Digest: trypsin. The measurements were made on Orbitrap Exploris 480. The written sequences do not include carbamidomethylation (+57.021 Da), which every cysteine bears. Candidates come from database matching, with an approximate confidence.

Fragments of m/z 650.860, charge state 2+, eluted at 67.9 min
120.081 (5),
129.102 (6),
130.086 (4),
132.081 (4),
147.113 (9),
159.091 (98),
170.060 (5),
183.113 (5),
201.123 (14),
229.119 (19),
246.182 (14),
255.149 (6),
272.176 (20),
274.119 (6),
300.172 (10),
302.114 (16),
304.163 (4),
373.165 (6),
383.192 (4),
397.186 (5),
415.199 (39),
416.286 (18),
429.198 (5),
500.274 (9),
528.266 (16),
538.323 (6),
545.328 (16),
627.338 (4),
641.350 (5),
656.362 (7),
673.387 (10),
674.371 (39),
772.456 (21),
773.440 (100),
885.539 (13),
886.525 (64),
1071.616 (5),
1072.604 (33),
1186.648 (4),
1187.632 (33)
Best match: IDWLVEQ[+0.9840]GIVK 99%
Mods: deamidation on Q7; Calculated monoisotopic mass: 1299.7075 Da; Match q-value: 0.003; Neutral mass: 1299.705 Da; Order not shown by the fragments: G8-I9
What each peak is:
129.102 y1-H2O
130.086 y1-NH3
147.113 y1
159.091 imm W
201.123 a2
229.119 b2
246.182 y2
272.176 internal WL-CO
274.119 internal DW-CO
300.172 internal WL
302.114 internal DW
397.186 b3-H2O
415.199 b3
416.286 y4
429.198 internal EQ[+0.9840]GI
545.328 y5
656.362 y6-H2O
674.371 y6
773.440 y7
886.525 y8
1072.604 y9
1187.632 y10